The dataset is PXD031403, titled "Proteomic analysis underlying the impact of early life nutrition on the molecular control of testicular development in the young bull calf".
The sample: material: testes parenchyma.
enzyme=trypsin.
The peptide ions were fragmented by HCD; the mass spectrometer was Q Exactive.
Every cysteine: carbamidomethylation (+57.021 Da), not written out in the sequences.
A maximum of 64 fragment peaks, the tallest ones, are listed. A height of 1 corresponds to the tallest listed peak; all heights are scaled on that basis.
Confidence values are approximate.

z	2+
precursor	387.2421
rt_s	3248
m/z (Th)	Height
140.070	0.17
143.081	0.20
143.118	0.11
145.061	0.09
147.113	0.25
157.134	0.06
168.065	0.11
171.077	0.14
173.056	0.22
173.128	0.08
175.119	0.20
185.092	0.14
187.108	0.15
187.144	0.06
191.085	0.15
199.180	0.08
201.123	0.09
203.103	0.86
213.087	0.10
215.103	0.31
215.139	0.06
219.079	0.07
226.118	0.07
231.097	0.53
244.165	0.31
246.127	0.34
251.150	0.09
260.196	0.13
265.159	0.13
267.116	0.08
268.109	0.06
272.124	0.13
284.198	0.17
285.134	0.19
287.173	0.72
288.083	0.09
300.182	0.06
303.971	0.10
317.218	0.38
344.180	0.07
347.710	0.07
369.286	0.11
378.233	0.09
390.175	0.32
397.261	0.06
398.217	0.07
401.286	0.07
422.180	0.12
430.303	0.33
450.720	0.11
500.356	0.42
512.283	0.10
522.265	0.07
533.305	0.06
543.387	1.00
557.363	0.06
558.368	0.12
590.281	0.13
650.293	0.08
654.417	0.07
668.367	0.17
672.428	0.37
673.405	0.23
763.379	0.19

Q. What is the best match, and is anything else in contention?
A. TELLGLK
Probability: 0.99

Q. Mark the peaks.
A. {"147.113": "y_1", "203.103": "a_2", "213.087": "b_2-H2O", "231.097": "b_2", "260.196": "y_2", "284.198": "int LLG", "317.218": "y_3", "344.180": "b_3", "378.233": "precursor-H2O++", "430.303": "y_4", "543.387": "y_5", "654.417": "y_6-H2O", "672.428": "y_6"}
Apparently also in the isolation window: IFHLEVCSR/3 at m/z 387.53, with y_1 175.119, b_3 398.217, y_3 422.180, y_5 650.293, y_6 763.379